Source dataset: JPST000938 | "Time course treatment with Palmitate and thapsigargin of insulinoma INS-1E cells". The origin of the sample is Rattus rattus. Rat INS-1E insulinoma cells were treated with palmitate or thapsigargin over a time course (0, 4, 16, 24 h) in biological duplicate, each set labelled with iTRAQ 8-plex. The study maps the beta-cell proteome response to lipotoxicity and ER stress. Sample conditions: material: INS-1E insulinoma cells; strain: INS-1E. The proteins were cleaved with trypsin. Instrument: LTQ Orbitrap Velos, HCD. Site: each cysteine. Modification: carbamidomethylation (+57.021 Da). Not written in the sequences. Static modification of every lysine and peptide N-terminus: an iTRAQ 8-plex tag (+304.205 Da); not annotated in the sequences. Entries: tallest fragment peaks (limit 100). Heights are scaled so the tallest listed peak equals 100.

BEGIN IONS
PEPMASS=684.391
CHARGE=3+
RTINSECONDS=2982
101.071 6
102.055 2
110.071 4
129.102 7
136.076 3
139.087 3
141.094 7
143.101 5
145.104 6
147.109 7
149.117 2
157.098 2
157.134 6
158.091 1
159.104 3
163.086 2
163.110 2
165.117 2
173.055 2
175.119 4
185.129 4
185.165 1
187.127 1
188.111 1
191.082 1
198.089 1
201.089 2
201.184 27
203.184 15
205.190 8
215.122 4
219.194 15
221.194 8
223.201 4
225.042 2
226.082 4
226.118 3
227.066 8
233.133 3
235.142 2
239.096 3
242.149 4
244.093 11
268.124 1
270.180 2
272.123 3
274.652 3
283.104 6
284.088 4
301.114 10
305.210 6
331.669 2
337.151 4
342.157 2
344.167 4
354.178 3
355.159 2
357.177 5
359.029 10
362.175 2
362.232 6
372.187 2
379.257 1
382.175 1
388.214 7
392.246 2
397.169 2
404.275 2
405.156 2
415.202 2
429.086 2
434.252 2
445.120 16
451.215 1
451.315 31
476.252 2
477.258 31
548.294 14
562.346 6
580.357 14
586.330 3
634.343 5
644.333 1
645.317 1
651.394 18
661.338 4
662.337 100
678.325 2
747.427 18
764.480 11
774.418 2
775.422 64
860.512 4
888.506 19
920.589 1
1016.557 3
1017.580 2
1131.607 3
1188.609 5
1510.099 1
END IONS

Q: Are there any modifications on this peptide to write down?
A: No.

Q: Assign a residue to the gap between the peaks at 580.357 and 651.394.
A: Delta = 71.037; match: alanine (A) (residue mass 71.037).

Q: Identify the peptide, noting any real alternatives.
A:
1. GDANLLQDGVLAEK [confident, 99%]

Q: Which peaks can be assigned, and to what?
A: {"b4": 662.337, "b5": 775.422, "b2": 477.258, "y1": 451.315, "b6": 888.506, "y3": 651.394, "a5": 747.427, "b3": 548.294, "y2": 580.357, "QD internal": 244.093, "y4": 764.480, "DAN internal": 301.114, "GV-CO internal": 129.102, "b1": 362.232, "tag ion": 305.210, "immonium Q": 101.071, "y2-H2O": 562.346, "LA-CO internal": 157.134, "b9": 1188.609, "LQD internal": 357.177, "a4": 634.343, "LQ internal": 242.149, "LA internal": 185.129, "a6": 860.512, "b7": 1016.557, "DGV internal": 272.123, "immonium E": 102.055, "GV internal": 157.098, "y7-H2O": 1017.580, "AE internal": 201.089, "DG internal": 173.055, "GVL internal": 270.180, "b4-NH3": 645.317, "b4-H2O": 644.333}

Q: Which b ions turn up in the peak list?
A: b1, b2, b3, b4, b5, b6, b7 and b9.

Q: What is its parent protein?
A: PHD finger protein 12 (Phf12, A6HGZ8, Rattus norvegicus), residues 974 to 987.

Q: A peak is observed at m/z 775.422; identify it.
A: Ion: b5. m/z: 775.422. Corresponds to the first 5 residues (GDANL), charge 1+.

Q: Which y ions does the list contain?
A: y1, y2, y3 and y4.